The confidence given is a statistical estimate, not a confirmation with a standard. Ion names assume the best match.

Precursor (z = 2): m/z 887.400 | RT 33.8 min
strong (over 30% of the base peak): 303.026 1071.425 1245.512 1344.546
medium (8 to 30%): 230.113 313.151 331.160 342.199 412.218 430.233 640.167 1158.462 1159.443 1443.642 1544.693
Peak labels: y8+ = 1071.425 | y9+ = 1158.462 | y10+ = 1245.512 | y11+ = 1344.546 | y12+ = 1443.642 | y13+ = 1544.693 | b2+ = 230.113 | b3+ = 331.160 | b4+ = 430.233 | b3-H2O+ = 313.151 | b4-H2O+ = 412.218
Ranked matches:
1) TQTVVSSPC(cam)QTSC(cam)YR | 0.90
Modifications: carbamidomethylation on C9 and carbamidomethylation on C13
Chemical formula: C71H116N22O27S2
Monoisotopic mass: 1772.7822 Da
Bond coverage: 6 of 14
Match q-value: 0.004
Precursor neutral mass: 1772.785 Da
Residues whose order the peaks leave open: T1-Q2, P8-R15

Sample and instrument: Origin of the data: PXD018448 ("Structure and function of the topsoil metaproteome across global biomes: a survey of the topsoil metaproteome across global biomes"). One composite topsoil sample per location was analysed. Soil proteins extracted by boiling in SDS buffer, run into SDS-PAGE as one gel slice per sample, in-gel reduction, alkylation and trypsin digestion, desalting; LC-MS/MS on a Q Exactive. The sample: organism: soil microbial community; material: topsoil (0-10 cm, composite); extract: SDS boiling extraction, in-gel tryptic digest. Enzymatic digestion was performed using trypsin. MS instrument: Q Exactive | fragmentation: HCD.